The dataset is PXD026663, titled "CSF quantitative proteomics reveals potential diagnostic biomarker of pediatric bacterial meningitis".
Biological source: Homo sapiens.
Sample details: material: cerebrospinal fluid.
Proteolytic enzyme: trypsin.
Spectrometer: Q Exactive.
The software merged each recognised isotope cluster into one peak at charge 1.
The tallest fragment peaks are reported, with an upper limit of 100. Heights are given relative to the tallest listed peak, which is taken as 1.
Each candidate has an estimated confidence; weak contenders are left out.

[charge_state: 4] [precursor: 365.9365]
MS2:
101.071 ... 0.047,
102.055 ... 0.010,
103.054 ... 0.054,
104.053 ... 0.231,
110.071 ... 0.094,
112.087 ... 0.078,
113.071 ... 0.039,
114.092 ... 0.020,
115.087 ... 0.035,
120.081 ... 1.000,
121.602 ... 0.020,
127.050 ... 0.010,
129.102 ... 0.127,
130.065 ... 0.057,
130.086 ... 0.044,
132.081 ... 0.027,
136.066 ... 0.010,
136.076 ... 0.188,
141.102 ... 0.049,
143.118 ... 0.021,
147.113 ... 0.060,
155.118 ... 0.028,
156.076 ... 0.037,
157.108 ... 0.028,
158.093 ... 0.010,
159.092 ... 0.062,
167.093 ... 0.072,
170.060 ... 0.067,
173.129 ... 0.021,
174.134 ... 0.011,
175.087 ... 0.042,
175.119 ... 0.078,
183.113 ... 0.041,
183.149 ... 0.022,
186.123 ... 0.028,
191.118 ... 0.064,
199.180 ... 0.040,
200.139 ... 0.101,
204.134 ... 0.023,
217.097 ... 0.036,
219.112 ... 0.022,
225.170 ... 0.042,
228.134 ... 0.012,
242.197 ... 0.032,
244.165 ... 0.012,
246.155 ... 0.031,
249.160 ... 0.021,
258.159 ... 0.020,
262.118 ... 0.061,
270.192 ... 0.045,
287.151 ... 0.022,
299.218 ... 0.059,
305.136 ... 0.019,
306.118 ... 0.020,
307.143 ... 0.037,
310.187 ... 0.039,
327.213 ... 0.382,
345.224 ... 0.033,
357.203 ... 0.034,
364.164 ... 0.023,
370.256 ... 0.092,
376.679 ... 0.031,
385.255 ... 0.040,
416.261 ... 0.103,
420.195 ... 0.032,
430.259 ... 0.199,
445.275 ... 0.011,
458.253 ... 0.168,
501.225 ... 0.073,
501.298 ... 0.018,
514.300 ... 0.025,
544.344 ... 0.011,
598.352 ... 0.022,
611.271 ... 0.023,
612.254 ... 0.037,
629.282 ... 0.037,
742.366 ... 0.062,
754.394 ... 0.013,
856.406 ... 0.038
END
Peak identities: {"y1": 147.113, "y2": 307.143, "y3": 501.225, "y4": 629.282, "y5": 742.366, "y6": 856.406, "b2": 270.192, "b3": 327.213, "b4": 458.253, "y1-18": 129.102, "y1-17": 130.086, "y4-18": 611.271, "y4-17": 612.254, "y6-17^2": 420.195, "b3-17": 310.187, "a2": 242.197, "a3": 299.218, "a4": 430.259, "int(NI-28)": 200.139, "int(NI)": 228.134, "int(FN)": 262.118, "imm(Q)": 101.071, "imm(M)": 104.053, "imm(H)": 110.071, "imm(R-17)": 112.087, "imm(F)": 120.081}
Best candidate: RLGMFNIQH(+57.02)C(+57.02)K
Estimated probability: 0.75
Other candidates: none found
Neutral mass: 1459.717 Da